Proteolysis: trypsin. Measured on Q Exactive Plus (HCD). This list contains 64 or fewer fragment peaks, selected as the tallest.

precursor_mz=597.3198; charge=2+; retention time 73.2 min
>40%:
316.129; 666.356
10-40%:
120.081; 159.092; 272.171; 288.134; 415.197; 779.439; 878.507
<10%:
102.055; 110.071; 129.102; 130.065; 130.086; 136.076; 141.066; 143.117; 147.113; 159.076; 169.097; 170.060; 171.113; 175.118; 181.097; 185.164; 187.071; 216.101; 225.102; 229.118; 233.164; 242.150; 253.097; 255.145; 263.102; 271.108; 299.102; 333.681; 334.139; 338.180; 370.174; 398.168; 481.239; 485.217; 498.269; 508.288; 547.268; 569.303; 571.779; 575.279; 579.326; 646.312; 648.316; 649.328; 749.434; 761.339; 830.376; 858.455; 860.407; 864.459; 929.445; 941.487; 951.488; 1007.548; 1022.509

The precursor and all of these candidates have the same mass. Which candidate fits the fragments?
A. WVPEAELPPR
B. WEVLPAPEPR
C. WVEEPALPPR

B, i.e. WEVLPAPEPR. The number of matched b and y ions is 3 for A, 11 for B and 5 for C.

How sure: 0.99
Annotation: y6 = 666.36 | b2 = 316.13 | b3 = 415.20 | y8 = 878.51 | imm W = 159.09 | y7 = 779.44 | y2 = 272.17 | a2 = 288.13 | y4 = 498.27 | y9 = 1007.55 | y1 = 175.12 | y6^2+ = 333.68 | y5 = 569.30 | y2-17 = 255.15 | y4-17 = 481.24 | y6-17 = 649.33 | internal-PA = 169.10 | internal-EV = 229.12 | imm E = 102.06
Another precursor seems to contribute: ADFISLHM(+15.99)PLTPSTDK, charge 3, m/z 596.97; its peaks: y1 = 147.11 | b2 = 187.07 | b3 = 334.14 | y5 = 547.27 | y6 = 648.32 | y8 = 858.46